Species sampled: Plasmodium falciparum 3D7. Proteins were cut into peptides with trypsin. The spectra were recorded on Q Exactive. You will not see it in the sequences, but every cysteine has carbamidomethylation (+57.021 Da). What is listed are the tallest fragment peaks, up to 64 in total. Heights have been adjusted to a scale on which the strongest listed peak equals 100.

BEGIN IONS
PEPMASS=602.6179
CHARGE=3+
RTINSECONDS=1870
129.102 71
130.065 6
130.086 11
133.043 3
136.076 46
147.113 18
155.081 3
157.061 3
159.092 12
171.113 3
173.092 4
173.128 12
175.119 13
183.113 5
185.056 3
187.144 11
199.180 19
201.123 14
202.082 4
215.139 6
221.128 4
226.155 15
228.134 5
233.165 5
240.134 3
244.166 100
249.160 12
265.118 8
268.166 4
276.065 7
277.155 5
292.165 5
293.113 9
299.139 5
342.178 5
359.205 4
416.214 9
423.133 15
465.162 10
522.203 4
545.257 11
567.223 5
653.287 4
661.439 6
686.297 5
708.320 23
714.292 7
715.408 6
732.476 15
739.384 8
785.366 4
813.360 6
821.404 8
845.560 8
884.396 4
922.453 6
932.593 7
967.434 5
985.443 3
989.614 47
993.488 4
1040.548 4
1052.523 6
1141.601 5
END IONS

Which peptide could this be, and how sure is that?
YKCDFVATLYEGDPK [99%]

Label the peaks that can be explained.
147.11 (y1), 244.17 (y2), 416.21 (y4), 545.26 (y5), 708.32 (y6), 821.40 (y7), 922.45 (y8), 993.49 (y9), 292.17 (b2), 567.22 (b4), 714.29 (b5), 813.36 (b6), 884.40 (b7), 985.44 (b8), 129.10 (y1-18), 130.09 (y1-17), 226.16 (y2-18), 967.43 (b8-18), 686.30 (a5), 785.37 (a6), 423.13 (int CDF), 465.16 (int YEGD), 522.20 (int CDFV), 133.04 (imm C(cam)), 136.08 (imm Y)

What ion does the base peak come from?
The ion observed at m/z 244.166 is y2. It represents the last 2 residues (PK), charge 1+.

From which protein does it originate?
RNA-binding protein, putative (PF3D7_0723900, Q8IBL4), residues 1111 to 1125.